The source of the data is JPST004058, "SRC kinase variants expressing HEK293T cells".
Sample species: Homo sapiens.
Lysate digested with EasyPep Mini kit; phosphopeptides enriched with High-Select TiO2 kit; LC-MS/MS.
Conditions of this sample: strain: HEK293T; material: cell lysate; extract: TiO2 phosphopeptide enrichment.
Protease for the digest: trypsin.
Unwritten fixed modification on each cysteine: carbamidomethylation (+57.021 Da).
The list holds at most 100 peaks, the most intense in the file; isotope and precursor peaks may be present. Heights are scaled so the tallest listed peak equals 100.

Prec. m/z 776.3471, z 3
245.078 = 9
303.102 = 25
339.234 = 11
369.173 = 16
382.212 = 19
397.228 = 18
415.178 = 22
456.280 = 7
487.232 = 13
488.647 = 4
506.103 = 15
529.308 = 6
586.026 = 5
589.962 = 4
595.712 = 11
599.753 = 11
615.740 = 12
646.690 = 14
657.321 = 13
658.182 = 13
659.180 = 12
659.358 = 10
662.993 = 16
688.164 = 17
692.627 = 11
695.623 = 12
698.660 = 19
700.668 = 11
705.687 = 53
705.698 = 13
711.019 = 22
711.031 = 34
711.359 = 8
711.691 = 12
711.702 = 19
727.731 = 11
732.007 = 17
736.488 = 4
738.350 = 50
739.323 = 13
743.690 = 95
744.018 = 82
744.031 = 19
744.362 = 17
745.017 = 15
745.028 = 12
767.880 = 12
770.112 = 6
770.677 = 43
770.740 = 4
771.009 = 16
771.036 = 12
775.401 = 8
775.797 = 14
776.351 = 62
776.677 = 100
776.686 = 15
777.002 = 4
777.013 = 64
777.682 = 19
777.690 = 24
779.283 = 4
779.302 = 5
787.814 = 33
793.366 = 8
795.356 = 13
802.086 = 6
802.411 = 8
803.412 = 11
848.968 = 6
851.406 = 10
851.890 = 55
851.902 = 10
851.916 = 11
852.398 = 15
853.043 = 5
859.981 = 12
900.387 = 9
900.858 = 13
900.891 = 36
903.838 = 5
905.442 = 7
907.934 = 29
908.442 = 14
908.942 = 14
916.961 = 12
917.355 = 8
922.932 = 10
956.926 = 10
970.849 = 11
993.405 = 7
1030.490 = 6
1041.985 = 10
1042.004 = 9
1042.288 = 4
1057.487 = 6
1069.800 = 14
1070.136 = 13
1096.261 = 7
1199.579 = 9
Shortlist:
- EDGLLPKPLS(ph)S(ph)GGEEEEKPR (0.90)
Cleavages seen: 7 of 19
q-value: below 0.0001
From protein: Cell cycle and apoptosis regulator protein 2 (CCAR2, Q8N163)
Species: Homo sapiens
Observed mass: 2326.019 Da
Matched peaks: 245.078 (b2), 415.178 (b4), 487.232 (y8^2), 529.308 (y4), 657.321 (b13-H3PO4^2), 743.690 (p-H3PO4^3), 744.018 (p-H3PO4^3+i), 770.677 (p-NH3^3), 771.009 (p-NH3^3+i), 776.351 (p^3), 776.686 (p^3+i), 779.302 (y13-NH3^2), 787.814 (y13^2), 851.406 (y15-H3PO4^2), 851.902 (y15-H3PO4^2+i), 852.398 (y15-H3PO4^2+2i), 900.387 (y15^2), 907.934 (y16-H3PO4^2), 908.442 (y16-H3PO4^2+i), 908.942 (y16-H3PO4^2+2i), 956.926 (y16^2), 1030.490 (y9), 1041.985 (y18^2), 1199.579 (b11-H3PO4)